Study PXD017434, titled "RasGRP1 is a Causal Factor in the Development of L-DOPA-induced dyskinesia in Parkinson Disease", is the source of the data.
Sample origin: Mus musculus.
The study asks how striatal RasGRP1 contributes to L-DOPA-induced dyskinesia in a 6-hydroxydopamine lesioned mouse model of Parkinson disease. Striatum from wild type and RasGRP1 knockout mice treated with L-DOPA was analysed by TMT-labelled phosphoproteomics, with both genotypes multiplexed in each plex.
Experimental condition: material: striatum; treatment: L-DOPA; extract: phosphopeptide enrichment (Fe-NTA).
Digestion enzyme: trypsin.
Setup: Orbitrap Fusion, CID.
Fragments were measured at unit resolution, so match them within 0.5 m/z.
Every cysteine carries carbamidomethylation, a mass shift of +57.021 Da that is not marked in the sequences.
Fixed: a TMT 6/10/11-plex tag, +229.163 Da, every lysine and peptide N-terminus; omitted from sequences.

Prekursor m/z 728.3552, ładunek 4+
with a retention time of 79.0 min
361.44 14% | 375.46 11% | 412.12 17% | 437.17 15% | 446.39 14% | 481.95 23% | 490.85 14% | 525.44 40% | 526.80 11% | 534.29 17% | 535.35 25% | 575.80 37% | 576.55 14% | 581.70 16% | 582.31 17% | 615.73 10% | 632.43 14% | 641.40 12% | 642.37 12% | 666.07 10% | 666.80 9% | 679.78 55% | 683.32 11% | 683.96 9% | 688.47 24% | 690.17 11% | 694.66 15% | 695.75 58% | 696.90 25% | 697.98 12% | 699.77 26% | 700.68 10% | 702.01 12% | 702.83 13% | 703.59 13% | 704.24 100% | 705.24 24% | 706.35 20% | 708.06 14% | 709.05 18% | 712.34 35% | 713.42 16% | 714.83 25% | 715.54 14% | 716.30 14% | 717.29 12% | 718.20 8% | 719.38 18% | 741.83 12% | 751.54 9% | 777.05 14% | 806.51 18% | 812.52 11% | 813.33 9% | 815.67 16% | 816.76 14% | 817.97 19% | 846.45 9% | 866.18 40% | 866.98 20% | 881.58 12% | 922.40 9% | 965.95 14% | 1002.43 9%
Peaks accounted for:
- y7++, 575.80
- y9++, 679.78
- y12++, 815.67
- y13++, 866.18
- y14++, 922.40
- y15++, 965.95
- b3, 535.35
- b4++, 361.44
- b7++, 490.85
- b8++, 534.29
- b10++, 641.40
- b13++, 777.05
- b14++, 812.52
- precursor-H3PO4++++, 704.24
Proposed peptides:
1) APHWTSASLTEAAAHPHS(ph)PEM(ox)K	secure
Formula: C119[13C]8H195N32[15N]2O40PS | Monoisotopic mass: 2909.3937 Da | Explained intensity: 32% | Cleavages seen: 9 of 21 | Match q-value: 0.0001 | Protein match: Microtubule-associated protein 2 (Map2, P20357) | Location: 11-32 | Organism: Mus musculus | Observed mass: 2909.392 Da | Residues the ladder does not order: A1-H3, T5-A7, E11-A13, P16-K22